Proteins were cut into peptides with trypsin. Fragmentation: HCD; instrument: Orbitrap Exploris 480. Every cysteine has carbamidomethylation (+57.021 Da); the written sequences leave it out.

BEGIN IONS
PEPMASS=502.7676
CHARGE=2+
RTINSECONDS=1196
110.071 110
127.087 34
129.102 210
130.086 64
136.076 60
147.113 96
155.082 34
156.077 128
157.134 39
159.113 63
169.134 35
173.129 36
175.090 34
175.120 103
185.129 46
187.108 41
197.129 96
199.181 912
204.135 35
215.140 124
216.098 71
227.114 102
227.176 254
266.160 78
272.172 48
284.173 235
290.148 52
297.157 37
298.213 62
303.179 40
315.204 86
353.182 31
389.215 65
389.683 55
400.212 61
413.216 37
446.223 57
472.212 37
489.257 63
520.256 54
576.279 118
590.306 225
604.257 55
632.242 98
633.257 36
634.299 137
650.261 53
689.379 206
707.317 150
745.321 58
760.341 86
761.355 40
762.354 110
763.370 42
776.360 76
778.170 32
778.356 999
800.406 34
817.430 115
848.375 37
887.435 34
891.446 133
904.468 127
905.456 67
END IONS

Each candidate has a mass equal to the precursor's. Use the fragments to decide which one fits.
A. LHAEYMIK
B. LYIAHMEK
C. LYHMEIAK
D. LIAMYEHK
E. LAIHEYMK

Pick D, LIAMYEHK. The number of matched b and y ions is 4 for A, 3 for B, 3 for C, 11 for D and 6 for E.

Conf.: firm, 99%
Annotated peaks:
m/z 110.07: immonium H
m/z 129.10: y1-H2O
m/z 130.09: y1-NH3
m/z 136.08: immonium Y
m/z 147.11: y1
m/z 157.13: int IA-CO
m/z 185.13: int IA
m/z 199.18: a2
m/z 227.18: b2
m/z 266.16: y2-H2O
m/z 284.17: y2
m/z 298.21: b3
m/z 389.68: y6^2
m/z 413.22: y3
m/z 446.22: y7^2
m/z 576.28: y4
m/z 707.32: y5
m/z 760.34: y6-H2O
m/z 778.36: y6
m/z 891.45: y7